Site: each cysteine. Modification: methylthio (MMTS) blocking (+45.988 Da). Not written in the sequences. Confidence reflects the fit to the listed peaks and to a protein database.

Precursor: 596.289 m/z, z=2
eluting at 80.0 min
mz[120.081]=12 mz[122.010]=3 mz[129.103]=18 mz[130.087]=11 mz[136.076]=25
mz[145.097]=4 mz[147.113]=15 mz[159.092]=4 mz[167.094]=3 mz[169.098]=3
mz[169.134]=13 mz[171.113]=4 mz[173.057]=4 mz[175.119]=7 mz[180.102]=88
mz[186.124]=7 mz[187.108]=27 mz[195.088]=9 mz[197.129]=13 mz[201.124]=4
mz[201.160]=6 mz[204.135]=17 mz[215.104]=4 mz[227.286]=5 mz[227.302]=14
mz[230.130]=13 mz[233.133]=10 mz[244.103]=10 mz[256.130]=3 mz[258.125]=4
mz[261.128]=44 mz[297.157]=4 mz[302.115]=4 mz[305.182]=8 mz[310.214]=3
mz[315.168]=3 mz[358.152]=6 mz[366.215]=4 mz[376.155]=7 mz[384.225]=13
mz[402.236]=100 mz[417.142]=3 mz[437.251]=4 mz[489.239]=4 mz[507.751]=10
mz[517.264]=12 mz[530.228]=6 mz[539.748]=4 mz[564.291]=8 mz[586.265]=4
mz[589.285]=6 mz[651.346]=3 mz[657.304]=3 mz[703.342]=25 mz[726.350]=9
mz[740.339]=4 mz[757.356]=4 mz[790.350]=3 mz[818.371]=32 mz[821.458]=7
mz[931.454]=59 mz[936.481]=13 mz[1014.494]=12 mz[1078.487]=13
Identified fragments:
y1-18: 129.103
y1-17: 130.087
y1: 147.113
imm W: 159.092
y2-18: 186.124
y2-17: 187.108
b2-64: 197.129
y2: 204.135
a2: 233.133
int(PTG): 256.130
b2: 261.128
int(DW): 302.115
y3: 305.182
b3-64: 310.214
int(M[Oxidation]LD): 376.155
y4-18: 384.225
y4: 402.236
int(DWD): 417.142
b4: 489.239
y9-64^2+: 507.751
y5: 517.264
int(LDWD): 530.228
y9^2+: 539.748
precursor-64^2+: 564.291
b5-18: 657.304
y6: 703.342
b6-64: 726.350
b6: 790.350
y7: 818.371
y8: 931.454
y9-64: 1014.494
y9: 1078.487
Peptide: IM[Oxidation]LDWDPTGK
Confidence: confident
Also possible: none in contention
Modifications: oxidation on M2; Explained intensity: 63%; Protein: Small ribosomal subunit protein uS3z (RPS3A, Q9SIP7); Protein's organism: Arabidopsis thaliana; Neutral mass: 1190.563 Da; Order taken from the database: none

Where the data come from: Sample from Arabidopsis thaliana. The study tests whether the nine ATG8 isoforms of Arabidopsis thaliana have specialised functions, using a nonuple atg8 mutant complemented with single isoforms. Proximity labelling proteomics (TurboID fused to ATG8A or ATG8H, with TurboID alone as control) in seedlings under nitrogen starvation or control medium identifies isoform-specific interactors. Digestion of the proteins employed trypsin. Acquired on Orbitrap Exploris 480 with HCD.